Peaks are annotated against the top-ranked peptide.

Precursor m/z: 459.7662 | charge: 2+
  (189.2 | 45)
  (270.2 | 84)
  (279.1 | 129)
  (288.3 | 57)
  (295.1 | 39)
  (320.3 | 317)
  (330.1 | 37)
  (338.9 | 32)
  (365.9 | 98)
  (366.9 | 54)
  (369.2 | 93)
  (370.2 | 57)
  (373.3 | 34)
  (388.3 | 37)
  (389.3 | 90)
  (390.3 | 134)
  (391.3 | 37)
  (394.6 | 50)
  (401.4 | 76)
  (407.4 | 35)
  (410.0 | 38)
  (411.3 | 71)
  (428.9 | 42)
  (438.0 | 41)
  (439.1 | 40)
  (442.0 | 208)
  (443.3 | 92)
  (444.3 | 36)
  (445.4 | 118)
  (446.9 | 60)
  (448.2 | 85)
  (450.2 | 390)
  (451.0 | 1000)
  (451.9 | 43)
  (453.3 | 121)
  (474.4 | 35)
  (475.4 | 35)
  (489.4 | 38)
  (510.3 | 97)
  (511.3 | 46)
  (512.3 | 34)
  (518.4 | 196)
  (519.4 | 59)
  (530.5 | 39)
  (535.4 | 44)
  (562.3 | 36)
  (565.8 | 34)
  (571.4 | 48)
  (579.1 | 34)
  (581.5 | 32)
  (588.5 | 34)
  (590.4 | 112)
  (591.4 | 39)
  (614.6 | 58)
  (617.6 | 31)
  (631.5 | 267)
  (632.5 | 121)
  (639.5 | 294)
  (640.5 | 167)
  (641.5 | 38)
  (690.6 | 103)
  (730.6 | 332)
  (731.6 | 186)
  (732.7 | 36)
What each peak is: b2 at 189.2, b3-H2O at 270.2, y6 2+ at 365.9, y3 at 389.3, b4 at 401.4, precursor-H2O 2+ at 451.0, y4 at 518.4, y4 iso1 at 519.4, b5 at 530.5, y5 or b6 at 631.5, y6 at 730.6, y6 iso1 at 731.6
ID: STVLETLR
Match confidence: fairly confident
PTMs: none
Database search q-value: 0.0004
Neutral mass: 917.518 Da

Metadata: Sample source (organism): Selaginella moellendorffii. Sample details: run type: fraction series; material: green tissue; extract: native protein extract, size exclusion chromatography; fraction: SEC fraction 05. Protease used: trypsin. Data were collected on Orbitrap Fusion Lumos. Fragment tolerance: 0.5 m/z.